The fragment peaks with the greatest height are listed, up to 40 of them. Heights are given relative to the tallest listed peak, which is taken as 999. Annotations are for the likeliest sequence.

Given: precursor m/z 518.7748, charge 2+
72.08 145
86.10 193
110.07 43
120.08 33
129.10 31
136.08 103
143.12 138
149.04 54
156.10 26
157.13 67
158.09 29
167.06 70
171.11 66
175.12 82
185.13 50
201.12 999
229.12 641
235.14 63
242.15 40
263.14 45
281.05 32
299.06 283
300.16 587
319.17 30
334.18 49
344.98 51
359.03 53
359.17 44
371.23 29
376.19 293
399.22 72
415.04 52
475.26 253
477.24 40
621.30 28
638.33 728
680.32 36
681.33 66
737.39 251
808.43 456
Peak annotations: 175.12 (y1); 319.17 (y3); 376.19 (y4); 475.26 (y5); 638.33 (y6); 737.39 (y7); 808.43 (y8); 229.12 (b2); 300.16 (b3); 399.22 (b4); 158.09 (y1-NH3); 359.17 (y4-NH3); 621.30 (y6-NH3); 201.12 (a2); 371.23 (a4); 143.12 (int. AV-CO); 157.13 (int. IA-CO); 171.11 (int. AV); 185.13 (int. IA); 235.14 (int. VY-CO); 263.14 (int. VY); 334.18 (int. AVY); 72.08 (imm V); 86.10 (imm L/I); 136.08 (imm Y)
Candidate: DIAVYVGSGR, near certain
Formula: C45H73N13O15

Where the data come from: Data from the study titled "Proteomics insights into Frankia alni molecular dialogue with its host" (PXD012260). The sample was obtained from Frankia alni ACN14a. Sample details: strain: ACN14a. The proteins underwent trypsin digestion. These spectra were measured on Q Exactive.